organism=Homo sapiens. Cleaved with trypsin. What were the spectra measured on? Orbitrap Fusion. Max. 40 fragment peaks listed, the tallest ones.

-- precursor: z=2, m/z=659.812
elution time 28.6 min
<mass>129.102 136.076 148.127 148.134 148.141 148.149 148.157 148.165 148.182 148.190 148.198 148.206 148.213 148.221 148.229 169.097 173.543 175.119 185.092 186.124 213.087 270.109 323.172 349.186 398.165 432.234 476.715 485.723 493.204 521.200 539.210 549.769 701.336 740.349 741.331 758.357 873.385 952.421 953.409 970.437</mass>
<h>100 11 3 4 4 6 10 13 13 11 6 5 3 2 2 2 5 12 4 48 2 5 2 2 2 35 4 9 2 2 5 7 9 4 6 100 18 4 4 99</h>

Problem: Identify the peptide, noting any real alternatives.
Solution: YGKPDGPGDAWR
Reliability: confident

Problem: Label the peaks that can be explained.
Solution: [(175.119, "y1+"), (432.234, "y3+"), (701.336, "y6+"), (758.357, "y7+"), (873.385, "y8+"), (970.437, "y9+"), (485.723, "y9++"), (549.769, "y10++"), (349.186, "b3+"), (740.349, "y7-H2O+"), (741.331, "y7-NH3+"), (952.421, "y9-H2O+"), (953.409, "y9-NH3+"), (476.715, "y9-H2O++"), (185.092, "internal-PD-CO"), (186.124, "internal-GK"), (213.087, "internal-PD"), (270.109, "internal-PDG"), (539.210, "internal-PDGPGD"), (136.076, "Imm-Y")]

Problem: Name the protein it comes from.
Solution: Kinesin-like protein KIF1C (KIF1C, O43896), residues 786 to 797.

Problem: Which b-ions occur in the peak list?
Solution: b3.

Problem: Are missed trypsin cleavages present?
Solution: None present.

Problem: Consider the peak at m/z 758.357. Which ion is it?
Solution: m/z 758.357, ion y7+, the last 7 residues (GPGDAWR), charge 1+.